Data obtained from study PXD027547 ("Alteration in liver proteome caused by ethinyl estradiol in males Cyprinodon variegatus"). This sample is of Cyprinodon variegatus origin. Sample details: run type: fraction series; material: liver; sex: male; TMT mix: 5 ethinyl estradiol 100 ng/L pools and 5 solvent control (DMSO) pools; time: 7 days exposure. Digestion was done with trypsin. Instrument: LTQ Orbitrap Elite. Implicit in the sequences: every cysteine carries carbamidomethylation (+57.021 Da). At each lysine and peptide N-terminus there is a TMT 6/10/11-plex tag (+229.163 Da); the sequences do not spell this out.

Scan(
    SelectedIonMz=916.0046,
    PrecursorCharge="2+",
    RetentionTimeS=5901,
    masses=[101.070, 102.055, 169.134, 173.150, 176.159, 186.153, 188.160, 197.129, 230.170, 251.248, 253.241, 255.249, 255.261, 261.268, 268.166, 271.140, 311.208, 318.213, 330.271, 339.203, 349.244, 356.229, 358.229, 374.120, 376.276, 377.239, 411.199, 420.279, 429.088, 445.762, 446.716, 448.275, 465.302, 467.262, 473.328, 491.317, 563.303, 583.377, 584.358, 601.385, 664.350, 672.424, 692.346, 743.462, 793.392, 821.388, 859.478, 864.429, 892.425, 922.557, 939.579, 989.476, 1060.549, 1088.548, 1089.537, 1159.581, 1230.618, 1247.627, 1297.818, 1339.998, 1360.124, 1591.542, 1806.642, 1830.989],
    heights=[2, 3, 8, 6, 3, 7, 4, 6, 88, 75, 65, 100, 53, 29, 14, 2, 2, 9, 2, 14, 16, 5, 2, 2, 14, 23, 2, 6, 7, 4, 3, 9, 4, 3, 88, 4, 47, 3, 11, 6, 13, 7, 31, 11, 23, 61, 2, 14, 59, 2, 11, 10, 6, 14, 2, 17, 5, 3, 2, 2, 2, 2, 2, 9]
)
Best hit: FADEEAPVAAQPK
Est. probability: 99%
Molecular formula: C77[13C]8H133N17[15N]2O25
Precursor error: +0.9 ppm
Intensity explained: 62%
Order taken from the database: none
Fragment matches: imm. Q 101.070, imm. E 102.055, int PV-CO 169.134, int PV 197.129, whole tag 230.170, int APV 268.166, int AAQ 271.140, int APVA 339.203, a1 349.244, int DEE 374.120, y1 376.276, b1 377.239, a2 420.279, b2 448.275, int PVAAQ 467.262, y2 473.328, b3 563.303, y3-H2O 583.377, y3-NH3 584.358, y3 601.385, a4 664.350, y4 672.424, b4 692.346, y5 743.462, a5 793.392, b5 821.388, a6 864.429, b6 892.425, y7-NH3 922.557, y7 939.579, b7 989.476, a8 1060.549, b8 1088.548, b9 1159.581, b10 1230.618, p 1830.989